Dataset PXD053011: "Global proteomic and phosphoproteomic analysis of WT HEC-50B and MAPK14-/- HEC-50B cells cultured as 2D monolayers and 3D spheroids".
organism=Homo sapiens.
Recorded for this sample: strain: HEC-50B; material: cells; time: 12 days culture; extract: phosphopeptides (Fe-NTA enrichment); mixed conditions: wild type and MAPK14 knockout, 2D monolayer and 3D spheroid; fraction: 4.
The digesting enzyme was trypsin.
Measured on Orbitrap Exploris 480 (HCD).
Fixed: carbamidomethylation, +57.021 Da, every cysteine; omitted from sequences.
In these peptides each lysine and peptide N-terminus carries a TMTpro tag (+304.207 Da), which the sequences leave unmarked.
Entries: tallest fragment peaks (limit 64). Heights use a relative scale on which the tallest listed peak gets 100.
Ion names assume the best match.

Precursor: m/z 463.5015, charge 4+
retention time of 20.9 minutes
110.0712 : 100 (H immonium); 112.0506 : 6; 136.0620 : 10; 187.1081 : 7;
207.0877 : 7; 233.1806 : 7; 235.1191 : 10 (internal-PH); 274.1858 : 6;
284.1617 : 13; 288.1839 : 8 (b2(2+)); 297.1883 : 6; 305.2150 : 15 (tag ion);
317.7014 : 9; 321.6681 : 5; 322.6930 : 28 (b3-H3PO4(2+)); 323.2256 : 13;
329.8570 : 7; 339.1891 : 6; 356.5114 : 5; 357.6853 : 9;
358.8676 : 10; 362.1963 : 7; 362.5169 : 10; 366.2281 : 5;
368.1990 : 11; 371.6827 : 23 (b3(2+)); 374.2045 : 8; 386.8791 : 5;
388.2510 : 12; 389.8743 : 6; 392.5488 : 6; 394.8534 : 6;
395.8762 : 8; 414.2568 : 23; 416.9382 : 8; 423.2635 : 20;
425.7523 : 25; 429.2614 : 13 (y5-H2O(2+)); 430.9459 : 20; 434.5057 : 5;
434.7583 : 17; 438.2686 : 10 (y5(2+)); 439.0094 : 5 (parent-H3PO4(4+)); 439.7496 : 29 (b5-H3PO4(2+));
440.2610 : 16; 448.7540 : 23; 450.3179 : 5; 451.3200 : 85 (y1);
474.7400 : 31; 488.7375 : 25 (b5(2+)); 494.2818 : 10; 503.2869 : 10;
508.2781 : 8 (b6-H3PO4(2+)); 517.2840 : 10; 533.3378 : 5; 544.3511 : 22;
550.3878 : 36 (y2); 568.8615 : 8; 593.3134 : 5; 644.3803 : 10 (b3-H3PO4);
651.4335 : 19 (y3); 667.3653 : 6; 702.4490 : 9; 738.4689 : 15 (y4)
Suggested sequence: NRS[Phospho]PHHSTVK
Certainty: confident, 99%
Modified residues: phosphorylation on S3 | Molecular formula: C64[13C]14H130N21[15N]4O24P | Matched intensity: 47% | Bonds covered: 7 of 9 | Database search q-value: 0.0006 | From protein: Smad nuclear-interacting protein 1 (SNIP1, Q8TAD8) | Order not shown by the fragments: N1-R2, P4-H5